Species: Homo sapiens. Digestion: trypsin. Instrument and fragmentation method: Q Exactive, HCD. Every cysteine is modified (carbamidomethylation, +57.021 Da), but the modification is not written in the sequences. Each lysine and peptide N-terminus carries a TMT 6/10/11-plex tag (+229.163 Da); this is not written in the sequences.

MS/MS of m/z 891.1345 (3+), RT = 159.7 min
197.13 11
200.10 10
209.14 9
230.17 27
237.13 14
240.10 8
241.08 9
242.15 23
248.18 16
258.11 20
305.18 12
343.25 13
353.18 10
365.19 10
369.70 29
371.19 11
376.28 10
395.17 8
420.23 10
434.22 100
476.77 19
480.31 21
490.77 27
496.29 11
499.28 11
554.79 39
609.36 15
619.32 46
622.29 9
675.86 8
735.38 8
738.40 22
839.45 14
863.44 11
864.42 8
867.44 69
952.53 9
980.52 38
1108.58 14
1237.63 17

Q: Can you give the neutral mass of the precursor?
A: 2670.382 Da, the result of (m/z minus 1.00728) times 3.

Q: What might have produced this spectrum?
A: LHEEEIQELQAQIQEQHVQI
ID confidence: 99%

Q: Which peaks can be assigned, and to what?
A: 434.22 b5^2 | 867.44 b5 | 619.32 b8^2 | 554.79 b7^2 | 980.52 b6 | 369.70 b4^2 | 490.77 b6^2 | 230.17 tag ion | 242.15 y2-H2O | 738.40 b4 | 480.31 b2 | 258.11 internal QE | 1237.63 b8 | 609.36 b3 | 237.13 internal HV | 839.45 a5 | 1108.58 b7 | 343.25 b1 | 305.18 b3^2 | 863.44 y7-H2O | 371.19 internal EIQ | 496.29 y4 | 365.19 internal QHV | 353.18 internal EIQ-H2O | 200.10 internal QA | 952.53 a6 | 209.14 internal HV-CO | 675.86 b9^2 | 864.42 y7-NH3 | 240.10 internal QE-H2O | 735.38 y6-H2O | 395.17 internal EQH

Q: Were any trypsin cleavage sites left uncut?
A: Zero missed sites.

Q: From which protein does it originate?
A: Vimentin (VIM, P08670), residues 237 to 256.

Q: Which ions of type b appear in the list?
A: b1, b2, b3, b4, b5, b6, b7, b8 and b9.

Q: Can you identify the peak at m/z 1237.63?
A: m/z: 1237.63 | Ion: b8 | Description: the first 8 residues (LHEEEIQE), charge 1+